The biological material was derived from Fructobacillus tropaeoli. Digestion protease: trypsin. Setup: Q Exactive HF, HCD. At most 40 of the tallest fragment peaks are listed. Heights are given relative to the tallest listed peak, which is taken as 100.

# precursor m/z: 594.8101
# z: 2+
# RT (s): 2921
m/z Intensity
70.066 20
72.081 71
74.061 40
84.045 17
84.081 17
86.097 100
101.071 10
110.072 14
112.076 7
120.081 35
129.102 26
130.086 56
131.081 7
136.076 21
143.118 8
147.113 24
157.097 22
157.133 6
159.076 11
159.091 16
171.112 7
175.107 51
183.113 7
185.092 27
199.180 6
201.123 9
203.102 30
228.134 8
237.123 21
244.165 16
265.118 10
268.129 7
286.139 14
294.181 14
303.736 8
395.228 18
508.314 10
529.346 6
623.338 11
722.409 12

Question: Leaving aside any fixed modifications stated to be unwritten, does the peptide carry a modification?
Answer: No, nothing to report.

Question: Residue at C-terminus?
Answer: Lysine (K).

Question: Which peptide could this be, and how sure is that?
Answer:
1. TTTYVDITFK: near certain, 99%

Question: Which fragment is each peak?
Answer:
* 147.11 = y1
* 294.18 = y2
* 395.23 = y3
* 508.31 = y4
* 623.34 = y5
* 722.41 = y6
* 203.10 = b2
* 129.10 = y1-H2O
* 130.09 = y1-NH3
* 185.09 = b2-H2O
* 286.14 = b3-H2O
* 74.06 = a1
* 175.11 = a2
* 237.12 = TY-CO internal
* 265.12 = TY internal
* 72.08 = immonium V
* 84.08 = immonium K-NH3
* 86.10 = immonium L/I
* 120.08 = immonium F
* 136.08 = immonium Y

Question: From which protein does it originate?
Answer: MMPL family protein (FTRO_0061000, A0A3F3HG23), residues 121 to 130; number of other genes with the same peptide: 2.

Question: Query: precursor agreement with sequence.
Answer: The mass error is -1.5 ppm, as the calculated m/z is 594.8110.

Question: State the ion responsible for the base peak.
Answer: The peak at m/z 86.097 comes from immonium L/I, that is, the immonium ion of leucine or isoleucine.

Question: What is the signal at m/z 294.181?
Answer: The peak at m/z 294.181 comes from y2, that is, the last 2 residues (FK), charge 1+.